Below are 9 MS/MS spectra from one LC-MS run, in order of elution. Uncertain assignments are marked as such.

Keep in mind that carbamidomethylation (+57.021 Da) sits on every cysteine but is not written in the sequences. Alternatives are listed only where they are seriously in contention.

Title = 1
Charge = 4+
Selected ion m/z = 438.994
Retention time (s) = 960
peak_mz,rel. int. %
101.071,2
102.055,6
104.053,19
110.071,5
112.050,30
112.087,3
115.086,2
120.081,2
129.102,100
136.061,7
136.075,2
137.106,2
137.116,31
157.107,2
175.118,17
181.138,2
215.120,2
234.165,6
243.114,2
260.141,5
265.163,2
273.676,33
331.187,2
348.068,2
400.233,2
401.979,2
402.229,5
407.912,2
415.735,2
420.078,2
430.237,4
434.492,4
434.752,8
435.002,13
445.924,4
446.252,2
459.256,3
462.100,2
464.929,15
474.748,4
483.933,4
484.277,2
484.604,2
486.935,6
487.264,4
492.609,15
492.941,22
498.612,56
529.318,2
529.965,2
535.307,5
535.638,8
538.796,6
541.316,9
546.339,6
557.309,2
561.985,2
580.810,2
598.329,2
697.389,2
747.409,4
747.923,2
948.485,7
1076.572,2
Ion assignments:
175.118: y1
546.339: y4
273.676: y4++
331.187: y5++
407.912: y9+++
445.924: y10+++
464.929: y11+++
747.409: y12++
498.612: y12+++
541.316: y13+++
260.141: b2
157.107: y1-H2O
529.318: y4-NH3
265.163: y4-NH3++
1076.572: y8-NH3
538.796: y8-NH3++
243.114: b2-NH3
434.492: precursor-H2O++++
104.053: immonium M
112.087: immonium R-NH3
136.075: immonium Y
Top candidate: MKTGNKIRYN[+0.9840]SKRR (fairly confident); else MKTGN[+0.9840]KIRYNSKRR (doubtful)
Chemical formula: C73H129N27O21S; Calculated monoisotopic mass: 1751.9577 Da

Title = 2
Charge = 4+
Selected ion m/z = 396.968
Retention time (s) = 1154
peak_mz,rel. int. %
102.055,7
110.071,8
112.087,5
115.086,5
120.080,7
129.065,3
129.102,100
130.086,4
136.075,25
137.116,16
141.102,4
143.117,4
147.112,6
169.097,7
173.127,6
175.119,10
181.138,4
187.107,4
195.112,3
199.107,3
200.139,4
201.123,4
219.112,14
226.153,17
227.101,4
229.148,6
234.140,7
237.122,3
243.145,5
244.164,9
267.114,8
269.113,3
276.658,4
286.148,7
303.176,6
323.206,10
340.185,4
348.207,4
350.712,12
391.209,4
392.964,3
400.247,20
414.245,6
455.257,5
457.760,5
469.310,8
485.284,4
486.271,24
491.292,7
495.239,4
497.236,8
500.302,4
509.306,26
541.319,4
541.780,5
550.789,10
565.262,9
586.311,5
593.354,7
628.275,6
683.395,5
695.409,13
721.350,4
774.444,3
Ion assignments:
175.119: y1
350.712: y6++
400.247: y7++
457.760: y8++
486.271: y9++
550.789: y10++
586.311: y11++
391.209: y11+++
286.148: b2
414.245: b3
485.284: b4
243.145: b4++
541.319: y4-NH3
683.395: y6-NH3
234.140: b4-H2O++
102.055: immonium E
112.087: immonium R-NH3
Top candidate: REKAEGDVAALNRR (confident)
Chemical formula: C64H113N25O22; Calculated monoisotopic mass: 1583.8492 Da

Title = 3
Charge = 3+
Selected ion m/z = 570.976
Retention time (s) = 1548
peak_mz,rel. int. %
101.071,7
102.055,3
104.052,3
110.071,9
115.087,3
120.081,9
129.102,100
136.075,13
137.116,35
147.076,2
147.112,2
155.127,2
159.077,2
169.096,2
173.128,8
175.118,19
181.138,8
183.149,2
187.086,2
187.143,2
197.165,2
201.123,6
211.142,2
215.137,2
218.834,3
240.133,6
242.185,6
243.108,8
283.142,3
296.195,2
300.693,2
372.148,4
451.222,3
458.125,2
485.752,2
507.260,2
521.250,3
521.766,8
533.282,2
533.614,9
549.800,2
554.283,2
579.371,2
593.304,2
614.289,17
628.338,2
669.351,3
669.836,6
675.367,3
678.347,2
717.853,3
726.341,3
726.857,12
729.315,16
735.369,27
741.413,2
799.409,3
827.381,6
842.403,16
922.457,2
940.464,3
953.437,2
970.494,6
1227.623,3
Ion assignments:
175.118: y1
451.222: y3
614.289: y4
729.315: y5
842.403: y6
970.494: y7
485.752: y7++
549.800: y8++
1227.623: y9
678.347: y10++
735.369: y11++
799.409: y12++
533.282: y12+++
242.185: b2
741.413: b6
669.351: y10-H2O++
669.836: y10-NH3++
726.857: y11-NH3++
372.148: int NQE
101.071: immonium Q
102.055: immonium E
120.081: immonium F
136.075: immonium Y
Top candidate: LKNQEKKIDYFER (confident)
Chemical formula: C77H123N21O23; Calculated monoisotopic mass: 1709.9101 Da

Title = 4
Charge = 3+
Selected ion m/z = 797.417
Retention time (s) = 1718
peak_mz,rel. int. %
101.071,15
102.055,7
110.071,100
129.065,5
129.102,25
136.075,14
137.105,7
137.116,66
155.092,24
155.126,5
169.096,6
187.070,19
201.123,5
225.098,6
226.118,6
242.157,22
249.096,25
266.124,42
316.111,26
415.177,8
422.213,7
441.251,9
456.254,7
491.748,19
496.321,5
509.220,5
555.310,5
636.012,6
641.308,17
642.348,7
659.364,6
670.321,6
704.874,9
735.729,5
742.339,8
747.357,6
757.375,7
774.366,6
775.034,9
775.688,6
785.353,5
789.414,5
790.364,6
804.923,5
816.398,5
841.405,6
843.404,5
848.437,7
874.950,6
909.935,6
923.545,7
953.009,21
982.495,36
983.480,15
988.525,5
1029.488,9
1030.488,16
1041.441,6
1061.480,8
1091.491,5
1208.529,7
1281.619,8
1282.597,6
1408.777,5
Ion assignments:
456.254: y4
642.348: y6
757.375: y7
982.495: y9
491.748: y9++
1281.619: y12
641.308: y12++
804.923: y15++
953.009: y18++
988.525: y19++
187.070: b2
316.111: b3
415.177: b4
555.310: b11++
1408.777: b14
704.874: b14++
874.950: b17++
909.935: b18-NH3++
496.321: int PAKKA
101.071: immonium Q
102.055: immonium E
Top candidate: ADEVAPAKKAKPAMPQDSVPSPR (fairly confident)
Chemical formula: C103H172N30O33S; Calculated monoisotopic mass: 2389.2424 Da

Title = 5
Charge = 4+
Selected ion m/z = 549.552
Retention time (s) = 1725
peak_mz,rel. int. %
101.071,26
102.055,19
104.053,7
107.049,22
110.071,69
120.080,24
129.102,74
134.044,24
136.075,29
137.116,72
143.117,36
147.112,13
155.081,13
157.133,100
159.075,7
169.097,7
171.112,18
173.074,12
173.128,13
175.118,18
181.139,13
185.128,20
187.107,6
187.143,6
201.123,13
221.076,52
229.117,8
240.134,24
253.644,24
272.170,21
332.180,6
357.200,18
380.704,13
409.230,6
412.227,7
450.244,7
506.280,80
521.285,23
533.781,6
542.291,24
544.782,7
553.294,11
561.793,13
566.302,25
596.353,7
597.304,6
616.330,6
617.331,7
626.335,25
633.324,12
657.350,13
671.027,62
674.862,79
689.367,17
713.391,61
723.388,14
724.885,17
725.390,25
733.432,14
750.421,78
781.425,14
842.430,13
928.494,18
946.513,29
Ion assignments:
175.118: y1
272.170: y2
409.230: y3
506.280: y4
253.644: y4++
946.513: y9
542.291: y10++
626.335: y12++
674.862: y13++
450.244: y13+++
723.388: y14++
671.027: y20+++
185.128: b2
596.353: b6
750.421: b8
689.367: b15++
724.885: b16++
781.425: b17++
521.285: b17+++
533.781: y10-NH3++
842.430: y17-NH3++
616.330: b13-H2O++
157.133: a2
155.081: int PG
159.075: int GT
169.097: int PA
412.227: int PRGT
566.302: int PRGTPG
101.071: immonium Q
110.071: immonium H
725.390: b16++ isotope
Top candidate: AIPRGTPGPPPAHGAALQPHPR (confident)
Chemical formula: C98H155N33O25; Calculated monoisotopic mass: 2194.1872 Da

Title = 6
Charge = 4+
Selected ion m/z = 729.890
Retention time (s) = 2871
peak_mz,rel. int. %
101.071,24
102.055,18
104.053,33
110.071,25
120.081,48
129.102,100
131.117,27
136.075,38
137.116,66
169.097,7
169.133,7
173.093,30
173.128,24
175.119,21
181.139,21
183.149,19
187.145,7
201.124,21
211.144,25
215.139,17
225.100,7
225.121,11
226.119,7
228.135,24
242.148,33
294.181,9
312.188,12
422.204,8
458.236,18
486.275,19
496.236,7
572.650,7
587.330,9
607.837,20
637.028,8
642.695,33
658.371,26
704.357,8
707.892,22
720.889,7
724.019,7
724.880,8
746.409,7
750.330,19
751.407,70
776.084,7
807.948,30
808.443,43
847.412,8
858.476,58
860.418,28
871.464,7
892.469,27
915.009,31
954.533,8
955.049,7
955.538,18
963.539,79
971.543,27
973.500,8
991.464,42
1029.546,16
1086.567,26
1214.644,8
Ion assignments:
175.119: y1
587.330: y5
658.371: y6
971.543: y10
486.275: y10++
1086.567: y11
1214.644: y12
607.837: y12++
707.892: y14++
751.407: y15++
807.948: y16++
858.476: y17++
572.650: y17+++
915.009: y18++
963.539: y19++
642.695: y19+++
892.469: y26+++
242.148: b2
860.418: b8
991.464: b9
496.236: b9++
973.500: b18++
954.533: y19-H2O++
225.121: b2-NH3
422.204: b8-NH3++
173.128: int IS-CO
183.149: int PL-CO
187.145: int LT-CO
201.124: int IS
211.144: int PL
215.139: int LT
101.071: immonium Q
104.053: immonium M
120.081: immonium F
808.443: y16++ isotope
Top candidate: LQGGKDFNMPLTISSLKDGGKAAQANVR (confident)
Chemical formula: C125H210N38O40S; Calculated monoisotopic mass: 2915.5287 Da

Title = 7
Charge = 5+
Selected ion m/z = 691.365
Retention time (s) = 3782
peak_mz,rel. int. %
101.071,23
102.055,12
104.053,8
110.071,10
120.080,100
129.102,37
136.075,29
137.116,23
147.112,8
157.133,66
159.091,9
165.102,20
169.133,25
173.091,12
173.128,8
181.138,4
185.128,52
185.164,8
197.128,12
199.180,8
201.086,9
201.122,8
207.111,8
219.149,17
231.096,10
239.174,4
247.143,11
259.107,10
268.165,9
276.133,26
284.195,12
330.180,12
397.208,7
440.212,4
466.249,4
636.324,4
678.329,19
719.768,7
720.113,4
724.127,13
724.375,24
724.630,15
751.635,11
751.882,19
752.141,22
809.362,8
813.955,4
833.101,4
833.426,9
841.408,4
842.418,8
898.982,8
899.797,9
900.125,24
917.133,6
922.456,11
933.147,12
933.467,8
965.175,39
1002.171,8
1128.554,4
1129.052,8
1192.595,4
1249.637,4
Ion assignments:
147.112: y1
898.982: y13++
1129.052: y17++
1249.637: y19++
833.426: y19+++
900.125: y21+++
933.147: y22+++
185.128: b2
284.195: b3
129.102: y1-H2O
157.133: a2
268.165: int PVA
397.208: int PVAE
101.071: immonium Q
102.055: immonium E
110.071: immonium H
120.080: immonium F
159.091: immonium W
Top candidate: ALVFQPVAELKDQ[+0.9840]TDFEHRIPKEQWWLK (leaning); else ALVFQ[+0.9840]PVAELKDQTDFEHRIPKEQWWLK (doubtful); else ALVFQPVAELKDQTDFEHRIPKEQWWLK with an M+1 precursor (doubtful)

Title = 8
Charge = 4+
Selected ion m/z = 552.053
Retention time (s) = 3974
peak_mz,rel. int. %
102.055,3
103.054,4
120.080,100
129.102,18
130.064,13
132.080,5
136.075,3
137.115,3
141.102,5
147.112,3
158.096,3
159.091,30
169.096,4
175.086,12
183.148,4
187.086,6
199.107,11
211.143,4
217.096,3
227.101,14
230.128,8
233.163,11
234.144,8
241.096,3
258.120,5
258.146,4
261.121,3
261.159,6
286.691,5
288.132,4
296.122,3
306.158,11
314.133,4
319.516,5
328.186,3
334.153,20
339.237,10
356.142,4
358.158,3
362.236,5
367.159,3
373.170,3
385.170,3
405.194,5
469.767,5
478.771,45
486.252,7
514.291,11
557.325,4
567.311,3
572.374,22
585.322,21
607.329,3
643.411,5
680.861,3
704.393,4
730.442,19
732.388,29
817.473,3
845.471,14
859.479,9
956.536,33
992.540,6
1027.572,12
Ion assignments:
147.112: y1
234.144: y2
362.236: y3
572.374: y5
286.691: y5++
643.411: y6
730.442: y7
859.479: y8
956.536: y9
478.771: y9++
319.516: y9+++
1027.572: y10
514.291: y10++
607.329: y11++
680.861: y12++
258.146: b2
373.170: b3
187.086: b3++
486.252: b4
585.322: b5
732.388: b6
845.471: b7
992.540: b8
129.102: y1-H2O
469.767: y9-H2O++
356.142: b3-NH3
567.311: b5-H2O
557.325: a5
704.393: a6
817.473: a7
141.102: int AP-CO
169.096: int AP
183.148: int PL-CO
199.107: int PE-CO
211.143: int PL
227.101: int PE
230.128: int WA-CO
233.163: int FI-CO
258.120: int WA
261.159: int FI
296.122: int PES-H2O
306.158: int FW-CO
314.133: int PES
328.186: int DLV
334.153: int FW
339.237: int PLK
358.158: int EDL
385.170: int APES
102.055: immonium E
120.080: immonium F
159.091: immonium W
Top candidate: KEDLVFIFWAPESAPLKSK (confident)
Chemical formula: C106H161N23O28; Calculated monoisotopic mass: 2204.1881 Da

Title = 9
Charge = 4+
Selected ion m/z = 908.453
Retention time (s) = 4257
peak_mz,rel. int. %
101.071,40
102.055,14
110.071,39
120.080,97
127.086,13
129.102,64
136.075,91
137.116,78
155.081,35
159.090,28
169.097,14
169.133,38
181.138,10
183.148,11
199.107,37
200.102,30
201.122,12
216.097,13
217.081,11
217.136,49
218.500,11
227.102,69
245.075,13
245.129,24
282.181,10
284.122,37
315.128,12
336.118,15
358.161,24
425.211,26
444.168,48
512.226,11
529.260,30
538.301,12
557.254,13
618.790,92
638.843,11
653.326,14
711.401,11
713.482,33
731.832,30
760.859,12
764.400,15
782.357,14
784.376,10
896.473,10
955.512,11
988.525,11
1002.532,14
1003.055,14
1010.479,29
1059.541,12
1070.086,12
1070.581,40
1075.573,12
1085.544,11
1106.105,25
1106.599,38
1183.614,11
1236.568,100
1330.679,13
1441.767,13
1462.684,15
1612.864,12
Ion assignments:
425.211: y3
538.301: y4
653.326: y5
782.357: y6
1010.479: y8
1236.568: y10
618.790: y10++
1462.684: y12
731.832: y12++
200.102: b2
315.128: b3
444.168: b4
557.254: b5
1075.573: b21-H2O++
529.260: a5
282.181: int IPA
284.122: int GPE
358.161: int DEI
101.071: immonium Q
102.055: immonium E
120.080: immonium F
136.075: immonium Y
Top candidate: AQDEIPALSVSRPQTGLSFLGPEPEDLEDLYSR with an M+1 precursor (fairly confident)
Chemical formula: C159H249N41O56; Calculated monoisotopic mass: 3628.7897 Da

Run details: organism=Homo sapiens. The sample: material: cell lysate; method: SILAC, Q Exactive; silac pair: MCF-10A vs MCF-7. Protein cleavage by trypsin. For these spectra the fragmentation method was HCD.